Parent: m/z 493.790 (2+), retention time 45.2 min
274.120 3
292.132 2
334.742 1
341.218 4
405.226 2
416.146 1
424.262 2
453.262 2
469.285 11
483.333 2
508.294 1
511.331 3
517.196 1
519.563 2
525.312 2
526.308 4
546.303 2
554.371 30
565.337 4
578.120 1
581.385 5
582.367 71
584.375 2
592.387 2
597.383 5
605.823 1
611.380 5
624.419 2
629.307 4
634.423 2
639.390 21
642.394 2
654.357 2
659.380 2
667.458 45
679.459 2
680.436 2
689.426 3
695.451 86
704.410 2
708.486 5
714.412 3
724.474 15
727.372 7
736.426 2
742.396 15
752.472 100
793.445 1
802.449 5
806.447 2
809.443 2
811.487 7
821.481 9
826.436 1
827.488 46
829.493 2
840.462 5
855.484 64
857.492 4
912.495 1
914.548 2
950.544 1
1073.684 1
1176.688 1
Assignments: 292.132 = y3 | 802.449 = y8 | 341.218 = b3 | 469.285 = b5 | 582.367 = b6 | 695.451 = b7 | 752.472 = b8 | 855.484 = b9 | 274.120 = y3-H2O | 565.337 = b6-NH3 | 554.371 = a6 | 667.458 = a7 | 724.474 = a8 | 827.488 = a9
Proposed peptide: ALRGALLGCL
Assignment confidence: almost certain
Modified residues: none; Elemental formula: C43H79N13O11S; Calculated monoisotopic mass: 985.5743 Da; Explained intensity: 75%; Protein match: Ribonuclease T2 (RNASET2, O00584); Taxon: Homo sapiens; Observed mass: 985.565 Da; Order not fixed by the main ion series: A1-L2, G4-A5

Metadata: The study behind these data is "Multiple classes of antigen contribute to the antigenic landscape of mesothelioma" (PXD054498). Species sampled: Homo sapiens. Sample conditions: material: pleural effusion cells; clinical group: epithelioid malignant pleural mesothelioma; extract: HLA class I peptides (W6/32 immunoprecipitation). Measurement was carried out with no protease digestion. For these measurements the instrument was Bruker Daltonics timsTOF series.